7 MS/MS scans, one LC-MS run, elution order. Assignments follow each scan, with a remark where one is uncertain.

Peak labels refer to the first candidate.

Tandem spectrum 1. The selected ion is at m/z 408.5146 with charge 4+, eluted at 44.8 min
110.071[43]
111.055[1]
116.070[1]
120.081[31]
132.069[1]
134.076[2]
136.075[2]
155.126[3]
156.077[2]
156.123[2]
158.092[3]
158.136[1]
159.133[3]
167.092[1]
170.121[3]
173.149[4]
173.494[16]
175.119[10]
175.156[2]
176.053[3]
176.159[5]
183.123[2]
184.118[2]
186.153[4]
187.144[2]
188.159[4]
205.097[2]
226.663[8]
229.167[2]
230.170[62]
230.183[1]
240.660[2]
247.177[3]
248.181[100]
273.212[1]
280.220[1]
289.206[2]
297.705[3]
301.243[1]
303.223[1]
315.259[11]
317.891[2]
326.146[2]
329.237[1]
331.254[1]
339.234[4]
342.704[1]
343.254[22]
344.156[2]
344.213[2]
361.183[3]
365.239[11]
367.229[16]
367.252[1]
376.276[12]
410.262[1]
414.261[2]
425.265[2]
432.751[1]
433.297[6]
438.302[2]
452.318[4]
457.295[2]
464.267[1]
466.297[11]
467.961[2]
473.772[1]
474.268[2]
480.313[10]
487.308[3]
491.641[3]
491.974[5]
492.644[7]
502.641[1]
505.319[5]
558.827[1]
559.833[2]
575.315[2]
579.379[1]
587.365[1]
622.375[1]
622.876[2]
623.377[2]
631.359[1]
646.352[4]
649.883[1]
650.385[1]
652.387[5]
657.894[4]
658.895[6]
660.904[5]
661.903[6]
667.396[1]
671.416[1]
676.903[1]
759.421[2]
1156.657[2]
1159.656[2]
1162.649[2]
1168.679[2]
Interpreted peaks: no assignments
Peptide matches: unknown

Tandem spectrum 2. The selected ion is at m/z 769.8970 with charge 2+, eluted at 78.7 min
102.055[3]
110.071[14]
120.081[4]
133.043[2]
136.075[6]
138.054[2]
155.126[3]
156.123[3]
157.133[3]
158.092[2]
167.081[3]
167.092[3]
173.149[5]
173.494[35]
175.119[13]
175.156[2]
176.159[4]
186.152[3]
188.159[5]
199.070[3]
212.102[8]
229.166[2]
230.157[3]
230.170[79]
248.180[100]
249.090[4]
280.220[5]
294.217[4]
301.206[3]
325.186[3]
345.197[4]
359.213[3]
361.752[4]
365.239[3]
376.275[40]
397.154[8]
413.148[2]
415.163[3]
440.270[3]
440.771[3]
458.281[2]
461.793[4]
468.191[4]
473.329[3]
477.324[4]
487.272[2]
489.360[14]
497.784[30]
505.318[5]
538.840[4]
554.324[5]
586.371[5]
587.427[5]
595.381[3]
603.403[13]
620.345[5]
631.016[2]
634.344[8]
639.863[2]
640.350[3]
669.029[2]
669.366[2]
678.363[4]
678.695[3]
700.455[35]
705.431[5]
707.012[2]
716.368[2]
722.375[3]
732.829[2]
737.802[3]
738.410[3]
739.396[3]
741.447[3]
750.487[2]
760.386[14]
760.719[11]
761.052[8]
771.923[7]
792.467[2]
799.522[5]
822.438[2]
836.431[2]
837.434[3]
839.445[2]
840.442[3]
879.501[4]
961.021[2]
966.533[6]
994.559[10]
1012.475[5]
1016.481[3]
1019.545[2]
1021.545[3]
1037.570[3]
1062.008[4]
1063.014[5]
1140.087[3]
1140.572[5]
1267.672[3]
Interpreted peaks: no assignments
Peptide matches: no confident match

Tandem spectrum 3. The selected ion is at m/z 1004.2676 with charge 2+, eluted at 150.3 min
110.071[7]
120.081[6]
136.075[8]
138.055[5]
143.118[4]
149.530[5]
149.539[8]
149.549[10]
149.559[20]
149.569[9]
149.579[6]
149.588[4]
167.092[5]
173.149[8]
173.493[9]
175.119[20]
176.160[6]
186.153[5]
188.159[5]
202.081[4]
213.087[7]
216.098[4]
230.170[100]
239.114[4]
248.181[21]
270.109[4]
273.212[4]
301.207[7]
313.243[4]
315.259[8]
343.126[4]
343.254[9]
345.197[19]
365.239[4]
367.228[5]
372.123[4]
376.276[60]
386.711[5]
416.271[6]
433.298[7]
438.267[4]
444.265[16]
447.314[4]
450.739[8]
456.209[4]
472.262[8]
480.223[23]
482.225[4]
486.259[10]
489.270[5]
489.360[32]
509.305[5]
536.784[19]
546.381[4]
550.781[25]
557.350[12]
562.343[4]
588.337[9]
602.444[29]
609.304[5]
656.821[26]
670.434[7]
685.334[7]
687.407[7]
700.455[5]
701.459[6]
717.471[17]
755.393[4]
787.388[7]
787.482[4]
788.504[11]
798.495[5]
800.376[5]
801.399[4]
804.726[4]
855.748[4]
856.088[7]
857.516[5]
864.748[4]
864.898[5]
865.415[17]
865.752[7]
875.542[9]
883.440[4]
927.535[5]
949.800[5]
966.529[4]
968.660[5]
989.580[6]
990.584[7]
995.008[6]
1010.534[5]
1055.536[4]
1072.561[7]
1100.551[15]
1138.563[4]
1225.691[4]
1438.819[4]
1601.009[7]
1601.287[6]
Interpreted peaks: no assignments
Peptide matches: unknown

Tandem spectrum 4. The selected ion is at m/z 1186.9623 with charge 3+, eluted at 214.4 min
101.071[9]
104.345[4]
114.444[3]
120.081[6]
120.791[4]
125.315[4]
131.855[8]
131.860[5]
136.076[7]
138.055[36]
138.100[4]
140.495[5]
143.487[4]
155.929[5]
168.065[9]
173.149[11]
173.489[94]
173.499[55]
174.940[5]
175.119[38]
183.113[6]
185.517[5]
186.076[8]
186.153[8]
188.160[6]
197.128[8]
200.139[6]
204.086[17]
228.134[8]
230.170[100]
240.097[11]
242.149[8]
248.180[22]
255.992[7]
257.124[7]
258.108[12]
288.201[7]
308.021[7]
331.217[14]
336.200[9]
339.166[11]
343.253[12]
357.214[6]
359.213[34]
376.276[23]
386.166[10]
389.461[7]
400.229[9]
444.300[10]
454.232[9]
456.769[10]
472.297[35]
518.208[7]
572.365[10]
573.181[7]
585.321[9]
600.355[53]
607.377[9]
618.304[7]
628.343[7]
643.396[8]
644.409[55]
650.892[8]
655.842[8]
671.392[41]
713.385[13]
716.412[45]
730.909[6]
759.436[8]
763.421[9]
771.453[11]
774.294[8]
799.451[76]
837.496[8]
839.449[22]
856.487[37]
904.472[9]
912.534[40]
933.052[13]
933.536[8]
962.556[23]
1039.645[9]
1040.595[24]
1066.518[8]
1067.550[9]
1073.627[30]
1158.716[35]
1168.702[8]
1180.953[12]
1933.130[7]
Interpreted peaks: no assignments
Peptide matches: unassigned
Part of the spectrum fits: (tmt)-ELQAQLQEQQVQVEMDMSK(tmt)PDLTAALR/3 at m/z 1186.63, with y1 175.119, y2 288.201, b2 472.297, b3 600.355, y6 644.409, b4 671.392, y7 759.436, b5 799.451, y8 856.487, b6 912.534, b7 1040.595

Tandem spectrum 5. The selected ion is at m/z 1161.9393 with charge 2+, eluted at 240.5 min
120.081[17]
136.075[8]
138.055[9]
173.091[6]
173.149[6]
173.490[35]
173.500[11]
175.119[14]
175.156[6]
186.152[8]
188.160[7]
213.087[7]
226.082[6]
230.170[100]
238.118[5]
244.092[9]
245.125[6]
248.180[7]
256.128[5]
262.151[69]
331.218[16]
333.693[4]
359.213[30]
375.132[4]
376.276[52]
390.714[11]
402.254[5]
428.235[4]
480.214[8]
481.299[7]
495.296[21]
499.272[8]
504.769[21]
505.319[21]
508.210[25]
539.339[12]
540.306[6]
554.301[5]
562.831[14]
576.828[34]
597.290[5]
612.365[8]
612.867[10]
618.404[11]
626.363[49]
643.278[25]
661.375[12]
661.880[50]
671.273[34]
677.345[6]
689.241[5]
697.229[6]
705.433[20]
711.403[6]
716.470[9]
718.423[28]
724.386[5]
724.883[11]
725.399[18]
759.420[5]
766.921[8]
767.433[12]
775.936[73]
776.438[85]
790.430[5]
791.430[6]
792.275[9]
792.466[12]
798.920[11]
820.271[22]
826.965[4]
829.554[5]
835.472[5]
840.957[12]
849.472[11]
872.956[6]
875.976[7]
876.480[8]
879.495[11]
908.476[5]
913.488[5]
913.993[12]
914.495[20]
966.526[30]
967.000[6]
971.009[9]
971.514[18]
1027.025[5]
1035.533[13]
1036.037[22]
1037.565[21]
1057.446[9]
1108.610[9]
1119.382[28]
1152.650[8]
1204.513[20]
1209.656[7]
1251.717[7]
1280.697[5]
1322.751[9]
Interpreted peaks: no assignments
Peptide matches: none found
Part of the spectrum fits: (tmt)-EK(tmt)LC(cam)YVALDFENEMATAASSSSLEK(tmt)/3 at m/z 1160.93, with y1 376.276, y2 505.319, y3 618.404, y4 705.433, b2 716.470, y5 792.466, b3 829.554, y6 879.495, y7 966.526, y8 1037.565, y9 1108.610, b5 1152.650, y10 1209.656, b6 1251.717, y11 1280.697, b7 1322.751

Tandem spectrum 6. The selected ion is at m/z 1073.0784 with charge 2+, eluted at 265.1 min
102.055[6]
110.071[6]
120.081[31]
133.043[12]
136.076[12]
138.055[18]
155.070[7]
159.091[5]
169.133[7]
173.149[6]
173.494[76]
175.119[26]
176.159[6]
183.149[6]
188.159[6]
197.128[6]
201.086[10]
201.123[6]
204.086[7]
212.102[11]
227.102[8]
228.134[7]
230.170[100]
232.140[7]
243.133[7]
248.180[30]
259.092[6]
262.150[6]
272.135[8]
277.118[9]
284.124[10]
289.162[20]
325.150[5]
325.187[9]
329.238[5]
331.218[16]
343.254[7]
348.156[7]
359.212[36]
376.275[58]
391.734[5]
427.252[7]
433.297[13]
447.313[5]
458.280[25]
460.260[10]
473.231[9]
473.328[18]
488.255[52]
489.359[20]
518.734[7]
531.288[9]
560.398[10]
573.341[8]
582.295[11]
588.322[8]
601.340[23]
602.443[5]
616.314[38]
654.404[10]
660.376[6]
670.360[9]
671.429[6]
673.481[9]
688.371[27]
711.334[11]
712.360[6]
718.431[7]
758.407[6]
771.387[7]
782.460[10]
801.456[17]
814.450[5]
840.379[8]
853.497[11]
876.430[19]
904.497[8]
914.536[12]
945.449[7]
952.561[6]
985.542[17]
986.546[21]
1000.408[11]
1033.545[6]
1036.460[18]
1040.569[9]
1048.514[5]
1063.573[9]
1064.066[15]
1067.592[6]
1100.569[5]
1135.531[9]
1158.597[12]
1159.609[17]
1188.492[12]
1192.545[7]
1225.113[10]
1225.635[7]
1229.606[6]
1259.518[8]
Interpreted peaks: no assignments
Peptide matches: no reliable match
Part of the spectrum fits: (tmt)-EEISLLEDLNQVIENR/2 at m/z 1072.07, with y1 175.119, y2 289.162, b2 488.255, y4 531.288, b3 601.340, b4 688.371, b5 801.456, b6 914.536, y8 985.542, y9 1100.569, y10 1229.606

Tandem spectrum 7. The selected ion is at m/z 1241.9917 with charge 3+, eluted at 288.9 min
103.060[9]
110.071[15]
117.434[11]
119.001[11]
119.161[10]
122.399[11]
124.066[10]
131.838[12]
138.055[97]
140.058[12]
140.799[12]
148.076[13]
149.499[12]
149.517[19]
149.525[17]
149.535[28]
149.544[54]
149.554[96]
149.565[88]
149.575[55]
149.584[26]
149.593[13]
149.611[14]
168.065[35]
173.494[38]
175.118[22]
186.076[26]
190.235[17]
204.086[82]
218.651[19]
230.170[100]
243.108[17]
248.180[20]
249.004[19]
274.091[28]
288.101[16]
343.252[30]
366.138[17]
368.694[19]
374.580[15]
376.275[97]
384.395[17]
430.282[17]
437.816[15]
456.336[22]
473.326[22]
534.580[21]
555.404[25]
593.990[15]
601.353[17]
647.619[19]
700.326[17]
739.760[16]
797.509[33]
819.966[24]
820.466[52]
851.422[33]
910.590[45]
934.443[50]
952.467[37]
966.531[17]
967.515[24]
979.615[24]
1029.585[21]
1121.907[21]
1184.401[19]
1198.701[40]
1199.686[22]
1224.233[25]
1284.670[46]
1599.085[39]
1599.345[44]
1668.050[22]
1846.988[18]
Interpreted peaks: no assignments
Peptide matches: not identified

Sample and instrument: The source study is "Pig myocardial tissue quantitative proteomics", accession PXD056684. Sample from Sus scrofa domesticus. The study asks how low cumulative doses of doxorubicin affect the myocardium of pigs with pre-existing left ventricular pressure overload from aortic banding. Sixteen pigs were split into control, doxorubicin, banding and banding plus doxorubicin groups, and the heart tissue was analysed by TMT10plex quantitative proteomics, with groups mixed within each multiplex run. The sample: strain: Large White; material: myocardial tissue. The proteins underwent trypsin digestion. Acquired on Orbitrap Fusion with HCD.